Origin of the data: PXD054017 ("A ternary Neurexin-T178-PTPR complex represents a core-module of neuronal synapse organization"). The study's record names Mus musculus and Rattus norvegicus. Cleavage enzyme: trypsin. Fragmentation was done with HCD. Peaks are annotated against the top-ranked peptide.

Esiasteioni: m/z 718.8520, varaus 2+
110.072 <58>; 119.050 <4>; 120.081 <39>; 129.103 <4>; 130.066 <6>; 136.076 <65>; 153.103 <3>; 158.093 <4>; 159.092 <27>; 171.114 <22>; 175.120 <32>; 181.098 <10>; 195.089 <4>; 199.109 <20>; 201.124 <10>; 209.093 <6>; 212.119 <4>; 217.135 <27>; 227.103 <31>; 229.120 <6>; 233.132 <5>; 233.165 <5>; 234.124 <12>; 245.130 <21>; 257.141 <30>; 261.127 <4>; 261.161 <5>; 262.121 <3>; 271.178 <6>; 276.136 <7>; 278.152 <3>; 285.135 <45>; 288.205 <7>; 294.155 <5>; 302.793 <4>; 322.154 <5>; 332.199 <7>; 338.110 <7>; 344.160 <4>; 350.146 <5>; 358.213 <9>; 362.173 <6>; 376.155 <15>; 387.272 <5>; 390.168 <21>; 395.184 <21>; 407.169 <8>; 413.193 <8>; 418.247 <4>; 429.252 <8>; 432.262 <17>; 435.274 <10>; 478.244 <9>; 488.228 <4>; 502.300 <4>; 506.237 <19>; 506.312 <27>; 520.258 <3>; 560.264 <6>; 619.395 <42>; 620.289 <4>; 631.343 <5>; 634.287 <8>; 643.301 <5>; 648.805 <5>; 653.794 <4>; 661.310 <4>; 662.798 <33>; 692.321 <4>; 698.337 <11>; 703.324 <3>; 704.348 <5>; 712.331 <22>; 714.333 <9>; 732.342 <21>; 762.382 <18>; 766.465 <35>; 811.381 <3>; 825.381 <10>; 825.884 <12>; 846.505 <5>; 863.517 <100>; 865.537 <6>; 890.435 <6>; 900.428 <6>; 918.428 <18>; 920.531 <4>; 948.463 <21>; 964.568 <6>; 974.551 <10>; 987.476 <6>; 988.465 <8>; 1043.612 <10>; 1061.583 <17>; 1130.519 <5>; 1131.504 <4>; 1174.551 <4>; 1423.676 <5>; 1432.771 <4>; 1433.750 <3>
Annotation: [(175.12, "y1 +R"), (288.21, "y2 +I"), (387.27, "y3 +V"), (502.30, "y4 +D"), (631.34, "y5 +E"), (762.38, "y6 +M"), (948.46, "y7 +W"), (229.12, "b2 +DL"), (376.16, "b3 +M(+15.99)"), (158.09, "y1-NH3"), (271.18, "y2-NH3"), (201.12, "a2"), (159.09, "imm(W)")]
Candidate: DLM(+15.99)LWMEDVIR
Match confidence: high
Close rivals: n/a
PTMs: oxidation on M3; Formula: C63H101N15O19S2; Mass error: +3.8 ppm; Share of listed intensity explained: 13%; Cleavages seen: 9 of 10; Observed mass: 1435.689 Da; Order not fixed by the main ion series: D1-L2
Apparently also in the isolation window: HFQFTAWPDHGVPEYPTPFLAFLR, 4+, precursor 719.11. Ions: b2 285.14, b3 413.19, y3 435.27, y4 506.31, b4 560.26, y5 619.40, b5 661.31, y6 766.47, y7 863.52, b7 918.43, y8 964.57